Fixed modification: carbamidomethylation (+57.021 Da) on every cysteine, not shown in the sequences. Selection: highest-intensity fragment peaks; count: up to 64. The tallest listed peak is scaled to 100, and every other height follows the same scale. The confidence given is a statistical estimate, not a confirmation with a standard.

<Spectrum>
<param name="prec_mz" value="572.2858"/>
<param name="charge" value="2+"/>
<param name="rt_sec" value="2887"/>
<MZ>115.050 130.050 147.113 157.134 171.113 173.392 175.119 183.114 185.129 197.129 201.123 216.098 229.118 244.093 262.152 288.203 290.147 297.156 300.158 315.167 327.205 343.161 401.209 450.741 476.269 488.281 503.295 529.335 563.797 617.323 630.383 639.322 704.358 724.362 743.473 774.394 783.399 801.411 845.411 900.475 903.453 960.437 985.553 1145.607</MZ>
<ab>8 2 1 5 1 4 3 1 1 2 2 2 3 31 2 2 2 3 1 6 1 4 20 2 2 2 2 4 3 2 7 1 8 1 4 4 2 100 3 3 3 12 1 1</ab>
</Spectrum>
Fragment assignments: y1 +R at 175.12 | y2 +L at 288.20 | y4 +AE at 488.28 | y5 +E at 617.32 | y6 +S at 704.36 | y7 +P at 801.41 | y7++ at 401.21 | y8 +V at 900.48 | y8++ at 450.74 | b2 +GG at 115.05 | b3 +E at 244.09 | b4 +V at 343.16 | y5-H2O++ at 300.16 | y7-H2O at 783.40 | a3 at 216.10 | a4 at 315.17 | int VP at 197.13 | int EV-CO at 201.12 | int EV at 229.12
ID: GGEVPSEAELR
Match confidence: very strong
Modified residues: none
Formula: C47H78N14O19
Theoretical neutral mass: 1142.5568 Da
Share of listed intensity explained: 73%
Cleavages seen: 8 of 10
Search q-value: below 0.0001
Protein match: Bacterial proteasome activator (FEAC_21080, A0A0D8FSK4)
Residues: 100-110
Taxon: Ferrimicrobium acidiphilum
Neutral mass: 1142.557 Da
Stretches of unproven order: A8-E9

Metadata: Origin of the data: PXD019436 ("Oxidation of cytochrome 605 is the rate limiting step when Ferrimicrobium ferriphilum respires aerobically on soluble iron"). organism=Ferrimicrobium acidiphilum DSM 19497. Conditions of this sample: run type: fraction series; strain: DSM 19497; material: cells; fraction: basic reverse phase fraction 01. The protein sample was treated with trypsin for digestion. Instrument used: Orbitrap Fusion. Fragmentation used: HCD.